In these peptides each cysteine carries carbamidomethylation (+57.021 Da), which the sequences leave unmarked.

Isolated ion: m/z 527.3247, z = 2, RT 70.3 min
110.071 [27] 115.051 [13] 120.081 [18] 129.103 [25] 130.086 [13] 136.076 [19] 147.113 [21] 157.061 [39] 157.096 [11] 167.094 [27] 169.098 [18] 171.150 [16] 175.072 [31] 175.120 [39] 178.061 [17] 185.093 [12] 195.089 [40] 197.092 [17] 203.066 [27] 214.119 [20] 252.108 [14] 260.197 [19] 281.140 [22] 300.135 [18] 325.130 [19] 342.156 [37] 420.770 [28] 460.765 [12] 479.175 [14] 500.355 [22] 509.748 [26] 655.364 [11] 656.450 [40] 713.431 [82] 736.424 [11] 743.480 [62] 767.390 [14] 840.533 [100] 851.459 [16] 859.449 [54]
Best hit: VNPSGVVILR (very strong)
Calculated monoisotopic mass: 1052.6342 Da | Mass error: +0.6 ppm | Cleavages seen: 5 of 9 | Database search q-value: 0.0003 | Organism: Bombyx mori | Precursor neutral mass: 1052.635 Da
Fragment assignments: [(175.120, "y1"), (500.355, "y4"), (656.450, "y6"), (743.480, "y7"), (840.533, "y8"), (420.770, "y8^2"), (214.119, "b2"), (197.092, "b2-NH3")]

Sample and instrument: Organism of origin: Bombyx mori. Experimental condition: material: whole animal; time: pupa, day 3 post-pupation; stage: pupa. Protein digestion was performed with trypsin. Run on Orbitrap Exploris 480, fragmented with HCD.